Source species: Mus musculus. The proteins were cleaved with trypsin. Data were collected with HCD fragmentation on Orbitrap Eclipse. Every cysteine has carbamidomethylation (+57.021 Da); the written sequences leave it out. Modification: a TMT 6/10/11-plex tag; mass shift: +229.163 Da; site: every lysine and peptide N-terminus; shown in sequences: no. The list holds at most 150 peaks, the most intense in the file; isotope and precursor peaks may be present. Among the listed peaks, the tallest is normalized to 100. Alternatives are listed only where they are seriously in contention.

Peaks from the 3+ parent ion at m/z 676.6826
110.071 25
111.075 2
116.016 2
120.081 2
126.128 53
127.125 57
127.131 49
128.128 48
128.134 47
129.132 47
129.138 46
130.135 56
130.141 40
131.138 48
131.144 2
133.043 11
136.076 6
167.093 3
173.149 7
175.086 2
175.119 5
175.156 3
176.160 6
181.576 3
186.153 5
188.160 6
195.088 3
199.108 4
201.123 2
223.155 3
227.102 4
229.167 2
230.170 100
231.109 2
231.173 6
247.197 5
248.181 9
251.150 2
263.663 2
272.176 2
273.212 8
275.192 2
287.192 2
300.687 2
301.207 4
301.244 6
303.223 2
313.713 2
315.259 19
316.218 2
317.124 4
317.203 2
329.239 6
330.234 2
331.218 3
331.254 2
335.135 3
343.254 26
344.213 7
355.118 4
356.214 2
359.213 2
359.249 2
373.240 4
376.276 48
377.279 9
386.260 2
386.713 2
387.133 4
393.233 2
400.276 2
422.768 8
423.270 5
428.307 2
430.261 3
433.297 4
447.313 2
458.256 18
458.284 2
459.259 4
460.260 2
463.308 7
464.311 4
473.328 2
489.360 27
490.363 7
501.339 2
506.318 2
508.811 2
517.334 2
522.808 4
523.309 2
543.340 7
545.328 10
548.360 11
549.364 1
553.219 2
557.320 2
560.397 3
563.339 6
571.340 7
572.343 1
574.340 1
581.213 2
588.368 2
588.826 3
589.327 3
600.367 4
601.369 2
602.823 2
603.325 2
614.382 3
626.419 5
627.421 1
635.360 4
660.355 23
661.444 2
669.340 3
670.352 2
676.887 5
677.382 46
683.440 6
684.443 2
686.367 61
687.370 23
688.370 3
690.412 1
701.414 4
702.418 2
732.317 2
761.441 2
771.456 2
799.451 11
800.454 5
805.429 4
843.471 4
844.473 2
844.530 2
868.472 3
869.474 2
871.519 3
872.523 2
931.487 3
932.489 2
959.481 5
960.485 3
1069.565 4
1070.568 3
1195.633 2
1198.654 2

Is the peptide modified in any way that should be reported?
No reportable modification.

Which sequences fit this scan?
NNIDICPECGHLK
Reliability: confident

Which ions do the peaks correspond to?
376.276 y1
489.360 y2
626.419 y3
313.713 y3++
683.440 y4
843.471 y5
1069.565 y7
344.213 b1
458.256 b2
571.340 b3
686.367 b4
799.451 b5
959.481 b6
359.249 y1-NH3
669.340 b4-NH3
316.218 a1
430.261 a2
543.340 a3
771.456 a5
931.487 a6
355.118 int(CGH)
387.133 int(CPE)
581.213 int(PECGH)
110.071 immonium H
133.043 immonium C(cam)
230.170 tag ion
126.128 reporter
127.125 reporter
127.131 reporter
128.128 reporter
128.134 reporter
129.132 reporter
129.138 reporter
130.135 reporter
130.141 reporter
131.138 reporter
131.144 reporter
111.075 immonium H isotope
231.173 tag ion isotope
377.279 y1 isotope
459.259 b2 isotope
460.260 b2 2nd isotope
490.363 y2 isotope
572.343 b3 isotope
627.421 y3 isotope
684.443 y4 isotope
687.370 b4 isotope
688.370 b4 2nd isotope
800.454 b5 isotope
844.473 y5 isotope
932.489 a6 isotope
960.485 b6 isotope
1070.568 y7 isotope

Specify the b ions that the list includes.
b1, b2, b3, b4, b5 and b6.

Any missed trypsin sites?
No.

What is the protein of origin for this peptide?
Large ribosomal subunit protein bL32m (Mrpl32, Q9DCI9), residues 104 to 116.

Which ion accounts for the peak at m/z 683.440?
For m/z 683.440, the assignment is y4: the last 4 residues (GHLK), charge 1+.